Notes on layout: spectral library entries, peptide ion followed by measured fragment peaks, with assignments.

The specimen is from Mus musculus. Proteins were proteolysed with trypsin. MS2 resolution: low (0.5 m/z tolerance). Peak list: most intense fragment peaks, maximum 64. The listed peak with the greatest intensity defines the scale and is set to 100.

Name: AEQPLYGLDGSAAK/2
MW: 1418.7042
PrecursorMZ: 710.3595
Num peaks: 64
129.14 100 y1-H2O
136.09 29 immonium Y
147.13 30 y1
173.07 41 a2
175.13 33
183.13 42 b2-H2O
185.13 29
201.09 45 b2
227.12 36
244.12 39
329.17 28 b3
366.18 29
416.20 27 y5-NH3
423.15 28
435.34 35
439.20 37
448.07 30
459.18 34
471.36 31
474.19 27
476.31 41
483.22 28
484.21 29
492.65 36
495.04 30
499.14 31
500.33 27
511.02 28
516.38 28
542.26 34
548.50 37 y6
554.01 36
560.98 35
569.05 28
573.99 44
575.24 33
577.94 27
579.24 28
580.14 28
588.57 29
592.10 33
605.17 30
609.51 39
619.23 29
629.93 32
639.06 33
646.02 47
647.00 28
656.36 53
662.17 29
664.29 31
674.15 41
675.02 36
677.12 36
680.07 30
692.04 82
692.95 47
718.42 68 y8
850.73 27
879.14 38
881.60 77 y9
882.56 32 y9 isotope
1091.66 61 y11
1092.57 52 y11 isotope
Conf.: 99%

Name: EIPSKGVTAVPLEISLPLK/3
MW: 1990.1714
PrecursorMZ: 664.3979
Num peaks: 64
173.12 24
175.10 17
183.18 49
211.15 40
215.17 93 a2
243.12 25 b2
251.09 18
258.88 22
307.23 19
312.23 18 a3
313.28 22
339.21 20
340.19 42 b3
344.15 16
357.24 68 y3
401.22 16
413.47 22
423.68 19
425.02 18
426.32 17
451.06 16
453.17 27
454.37 19
458.28 19
470.31 20 y4
472.52 24
475.85 19
505.40 58 y9²⁺
506.63 17
516.06 22
522.31 35 y15³⁺
523.15 20
534.23 22
540.44 31 b11²⁺
546.40 18
556.30 17
557.43 41 y5
565.05 19
615.44 18
619.55 17
623.30 26
624.37 22
625.47 20
631.94 25
632.69 16
636.44 26
641.38 79 y12²⁺
642.45 16
646.04 46
647.05 39
648.14 21
651.38 22
653.38 27
670.47 30 y6
740.45 72
769.69 18
783.08 30 y15²⁺
799.61 81 y7
800.45 25 y7 isotope
865.45 19
912.59 39 y8
913.72 17 y8 isotope
1009.69 100 y9
1010.64 50 y9 isotope
Conf.: 99%

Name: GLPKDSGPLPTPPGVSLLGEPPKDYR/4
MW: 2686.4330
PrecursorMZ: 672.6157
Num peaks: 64
171.09 17 b2
173.12 10
181.14 17
199.12 16
207.18 13
226.22 13
235.06 12
242.20 10
244.20 30
323.24 10
338.19 65 y2
339.35 23
340.27 9
341.27 16
388.35 32 y6²⁺
409.17 9
427.24 10
438.20 12
466.77 10
485.35 19
510.06 10
542.35 32 y15³⁺
543.19 21
548.85 10
551.29 11
580.45 10
609.39 9
622.64 12
627.27 12
628.35 18
634.83 12
636.40 11
637.30 11
638.35 11
644.45 25
654.27 14
655.37 52 b7
656.35 15 b7 isotope
658.48 15
664.47 14
667.41 13
678.42 16 y5
695.45 43
696.40 12
764.58 27 y14²⁺
765.41 11
775.47 34 y6
776.47 24
807.59 9 b17²⁺ or y23³⁺
813.21 100 y15²⁺
814.09 29
826.70 24
827.59 9
850.55 17
851.52 10
865.55 23 b9
866.50 9 b9 isotope
958.60 18
961.55 27 y8
962.52 10
1045.66 10
1074.60 12 y9
1212.63 18
1274.72 12 y11
Conf.: 99%